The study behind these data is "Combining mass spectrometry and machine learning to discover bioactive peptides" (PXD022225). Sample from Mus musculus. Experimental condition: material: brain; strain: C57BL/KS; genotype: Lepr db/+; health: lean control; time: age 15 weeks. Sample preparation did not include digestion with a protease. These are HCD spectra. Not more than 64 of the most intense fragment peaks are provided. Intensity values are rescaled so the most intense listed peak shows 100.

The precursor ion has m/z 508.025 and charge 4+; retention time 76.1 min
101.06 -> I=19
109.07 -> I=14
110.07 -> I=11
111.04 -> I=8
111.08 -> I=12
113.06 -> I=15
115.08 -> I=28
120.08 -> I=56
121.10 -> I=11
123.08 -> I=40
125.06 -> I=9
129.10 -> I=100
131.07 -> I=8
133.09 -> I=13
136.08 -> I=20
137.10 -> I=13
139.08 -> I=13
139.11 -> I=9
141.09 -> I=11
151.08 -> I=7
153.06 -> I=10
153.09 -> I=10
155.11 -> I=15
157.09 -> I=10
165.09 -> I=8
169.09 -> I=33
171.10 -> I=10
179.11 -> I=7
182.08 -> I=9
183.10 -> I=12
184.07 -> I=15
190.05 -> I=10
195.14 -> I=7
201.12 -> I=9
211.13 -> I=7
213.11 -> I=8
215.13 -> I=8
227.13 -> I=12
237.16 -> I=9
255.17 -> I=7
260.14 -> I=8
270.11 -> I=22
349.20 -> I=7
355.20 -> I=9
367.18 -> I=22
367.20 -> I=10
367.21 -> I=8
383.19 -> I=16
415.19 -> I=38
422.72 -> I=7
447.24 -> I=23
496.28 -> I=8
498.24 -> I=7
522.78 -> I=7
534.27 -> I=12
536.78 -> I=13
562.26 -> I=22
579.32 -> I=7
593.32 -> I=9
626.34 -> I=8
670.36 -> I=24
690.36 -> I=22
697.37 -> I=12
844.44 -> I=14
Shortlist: {"(+42.01)-TRDFKPGDLIFAKMKGY": "99%"}
Modifications: acetylation on the N-terminus
Monoisotopic mass: 2028.0503 Da
Matched intensity: 36%
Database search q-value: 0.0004
Protein match: PC4 and SFRS1-interacting protein (Psip1, Q99JF8)
Order taken from the database: T1-D3, P6-G7, D8-L9, K15-G16
Fragment assignments:
101.06 -> I=19 = ?
109.07 -> I=14 = ?
110.07 -> I=11 = ?
111.04 -> I=8 = ?
111.08 -> I=12 = ?
113.06 -> I=15 = ?
115.08 -> I=28 = ?
120.08 -> I=56 = F immonium
121.10 -> I=11 = ?
123.08 -> I=40 = ?
125.06 -> I=9 = ?
129.10 -> I=100 = ?
131.07 -> I=8 = ?
133.09 -> I=13 = ?
136.08 -> I=20 = Y immonium
137.10 -> I=13 = ?
139.08 -> I=13 = ?
139.11 -> I=9 = ?
141.09 -> I=11 = ?
151.08 -> I=7 = ?
153.06 -> I=10 = ?
153.09 -> I=10 = ?
155.11 -> I=15 = ?
157.09 -> I=10 = ?
165.09 -> I=8 = ?
169.09 -> I=33 = ?
171.10 -> I=10 = ?
179.11 -> I=7 = ?
182.08 -> I=9 = y1
183.10 -> I=12 = ?
184.07 -> I=15 = ?
190.05 -> I=10 = ?
195.14 -> I=7 = ?
201.12 -> I=9 = ?
211.13 -> I=7 = ?
213.11 -> I=8 = ?
215.13 -> I=8 = ?
227.13 -> I=12 = ?
237.16 -> I=9 = ?
255.17 -> I=7 = ?
260.14 -> I=8 = ?
270.11 -> I=22 = internal PGD
349.20 -> I=7 = ?
355.20 -> I=9 = ?
367.18 -> I=22 = ?
367.20 -> I=10 = y3
367.21 -> I=8 = ?
383.19 -> I=16 = internal PGDL
415.19 -> I=38 = b3
422.72 -> I=7 = b7++
447.24 -> I=23 = y12+++
496.28 -> I=8 = internal PGDLI
498.24 -> I=7 = y4
522.78 -> I=7 = ?
534.27 -> I=12 = a4
536.78 -> I=13 = b9++
562.26 -> I=22 = b4
579.32 -> I=7 = ?
593.32 -> I=9 = b10++
626.34 -> I=8 = y5
670.36 -> I=24 = y12++
690.36 -> I=22 = b5
697.37 -> I=12 = y6
844.44 -> I=14 = b7